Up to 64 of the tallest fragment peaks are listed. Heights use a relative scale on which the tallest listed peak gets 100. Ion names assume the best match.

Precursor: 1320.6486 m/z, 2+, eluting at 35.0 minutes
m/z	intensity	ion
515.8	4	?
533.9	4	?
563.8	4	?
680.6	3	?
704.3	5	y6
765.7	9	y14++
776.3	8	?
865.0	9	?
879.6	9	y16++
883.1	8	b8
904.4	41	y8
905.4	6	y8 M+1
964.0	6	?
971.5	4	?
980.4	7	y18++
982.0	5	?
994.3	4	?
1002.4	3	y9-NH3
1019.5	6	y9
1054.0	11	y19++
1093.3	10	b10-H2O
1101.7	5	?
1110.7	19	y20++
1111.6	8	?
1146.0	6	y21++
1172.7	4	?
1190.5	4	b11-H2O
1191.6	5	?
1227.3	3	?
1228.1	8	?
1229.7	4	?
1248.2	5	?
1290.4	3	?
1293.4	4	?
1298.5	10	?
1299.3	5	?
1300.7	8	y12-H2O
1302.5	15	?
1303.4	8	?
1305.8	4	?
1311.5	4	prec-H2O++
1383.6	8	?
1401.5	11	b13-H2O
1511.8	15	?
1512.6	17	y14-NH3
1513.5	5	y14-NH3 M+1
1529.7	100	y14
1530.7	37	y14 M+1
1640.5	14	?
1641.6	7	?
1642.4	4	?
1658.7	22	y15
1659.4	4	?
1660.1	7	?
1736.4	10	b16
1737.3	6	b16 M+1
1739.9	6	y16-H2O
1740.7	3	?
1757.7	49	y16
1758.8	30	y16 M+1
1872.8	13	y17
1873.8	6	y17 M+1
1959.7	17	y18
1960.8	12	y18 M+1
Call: VSYAIFSDVEPNPTTDTVNRGTEK (confidence 0.99)
PTMs: none
Formula: C114H178N30O42
Explained intensity: 71%
Source protein: Aldehyde-alcohol dehydrogenase (C8U37_1337, A0A2T5I843)
Protein's organism: Trichococcus patagoniensis
Precursor neutral mass: 2639.283 Da

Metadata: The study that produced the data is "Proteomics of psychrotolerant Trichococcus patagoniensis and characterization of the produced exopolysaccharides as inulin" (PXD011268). Biological source: Trichococcus patagoniensis. Sample details: strain: DSM 18806T; material: cells; treatment: growth at 30 °C; extract: French press lysate, in-gel tryptic digest; fraction: gel slice a. Cleavage enzyme: trypsin. MS2 spectra: CID, acquired on LTQ Orbitrap. The fragment scans are low resolution (about ±0.5 m/z).